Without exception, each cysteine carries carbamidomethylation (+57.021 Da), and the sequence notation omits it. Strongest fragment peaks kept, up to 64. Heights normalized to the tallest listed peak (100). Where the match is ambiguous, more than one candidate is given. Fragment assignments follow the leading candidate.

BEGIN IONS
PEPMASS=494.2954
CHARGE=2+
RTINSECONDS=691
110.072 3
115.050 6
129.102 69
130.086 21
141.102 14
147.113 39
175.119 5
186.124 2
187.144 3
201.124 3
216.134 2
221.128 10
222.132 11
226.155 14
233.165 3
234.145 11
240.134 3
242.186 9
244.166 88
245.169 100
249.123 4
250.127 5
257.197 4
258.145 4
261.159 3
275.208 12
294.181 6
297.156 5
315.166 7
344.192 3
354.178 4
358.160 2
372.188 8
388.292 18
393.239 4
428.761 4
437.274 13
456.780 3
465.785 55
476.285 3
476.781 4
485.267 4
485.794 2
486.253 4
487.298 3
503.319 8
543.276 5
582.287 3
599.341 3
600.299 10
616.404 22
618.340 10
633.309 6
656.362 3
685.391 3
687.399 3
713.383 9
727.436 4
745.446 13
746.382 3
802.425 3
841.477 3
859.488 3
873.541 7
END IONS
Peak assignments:
- 129.10: y1-H2O
- 147.11: y1
- 616.40: y5
- 130.09: y1-NH3
- 388.29: y3
- 745.45: y6
- 275.21: y2
- 600.30: b4
- 713.38: b5
- 372.19: b2
- 503.32: y4
- 485.27: b3
- 354.18: b2-H2O
- 727.44: y6-H2O
- 257.20: y2-H2O
- 841.48: b6
- 685.39: a5
- 582.29: b4-H2O
- 344.19: a2
- 358.16: internal ELD
Likeliest peptide: K[+114.0429]ELDLKK
How sure: 99%
Elemental formula: C43H78N12O14 | Calculated monoisotopic mass: 986.5760 Da | Mass error: +0.2 ppm | Explained intensity: 36% | Bonds covered: 6 of 6 | Organism: Phaffia rhodozyma | Measured neutral mass: 986.576 Da | Order not shown by the fragments: none

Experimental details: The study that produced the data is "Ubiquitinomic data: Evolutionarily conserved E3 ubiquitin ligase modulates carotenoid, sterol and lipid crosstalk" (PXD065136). Species: Phaffia rhodozyma. Recorded for this sample: strain: CBS 6938; material: cells; time: 12 h culture; extract: K-ε-GG ubiquitin remnant peptide enrichment. Protein digestion was performed with trypsin. Spectra from Q Exactive HF-X, fragmentation method HCD.